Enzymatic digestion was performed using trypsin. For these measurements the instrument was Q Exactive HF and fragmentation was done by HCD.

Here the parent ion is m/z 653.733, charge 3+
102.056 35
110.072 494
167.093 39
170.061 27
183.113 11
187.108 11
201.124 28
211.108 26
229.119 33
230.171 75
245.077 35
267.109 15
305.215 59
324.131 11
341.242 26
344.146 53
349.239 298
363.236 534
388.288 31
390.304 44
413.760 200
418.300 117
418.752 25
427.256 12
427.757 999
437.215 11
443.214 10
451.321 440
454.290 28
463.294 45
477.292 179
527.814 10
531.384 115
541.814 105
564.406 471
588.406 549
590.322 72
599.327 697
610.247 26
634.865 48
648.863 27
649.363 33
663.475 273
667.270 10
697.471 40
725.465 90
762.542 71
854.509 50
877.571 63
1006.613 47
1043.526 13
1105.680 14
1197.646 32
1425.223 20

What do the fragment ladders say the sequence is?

Since the precursor at m/z 653.733 has charge 3+, its neutral mass is 1958.177 Da.

y series read C-terminus first; origin at water plus a proton (19.018):
y1 451.321: +432.303 = K(+304.21)
y2 564.406: +113.085 = L/I
y3 663.475: +99.069 = V
y4 762.542: +99.067 = V
y5 877.571: +115.029 = D
y6 1006.613: +129.042 = E
y7 1105.680: +99.067 = V
Gap between the last y ion and the whole peptide (MH+): 853.50 = a stretch of undetermined residues

b fragments, read from the N-terminus, starting with one proton (1.007):
b1 418.300: +417.293 = L/I with the terminal +304.21
b2 531.384: +113.084 = L/I
b3 588.406: +57.022 = G
b4 725.465: +137.059 = H
b5 854.509: +129.044 = E
b 1197.646: +343.137 = a stretch of undetermined residues

The peptide [TMTpro]-LLGHEVEDVVIK[TMTpro] is the match, with a theoretical mass of 1958.170 Da. Note that the steps do not separate L from I.

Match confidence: 99%
Fragment assignments: {"102.056": "imm(E)", "110.072": "imm(H)", "201.124": "internal EV-CO", "211.108": "internal EV-H2O", "229.119": "internal EV", "245.077": "internal ED", "267.109": "internal HE", "305.215": "intact tag", "324.131": "internal GHE", "344.146": "internal VED", "363.236": "b4++", "390.304": "a1", "418.300": "b1", "418.752": "b5-H2O++", "427.256": "internal DVVI", "427.757": "b5++", "437.215": "internal LGHE", "443.214": "internal VEDV", "451.321": "y1", "477.292": "b6++", "531.384": "b2", "541.814": "b7++", "564.406": "y2", "588.406": "b3", "590.322": "b8-H2O++", "599.327": "b8++", "648.863": "b9++", "649.363": "b9++ isotope", "663.475": "y3", "697.471": "a4", "725.465": "b4", "762.542": "y4", "854.509": "b5", "877.571": "y5", "1006.613": "y6", "1105.680": "y7", "1197.646": "b8"}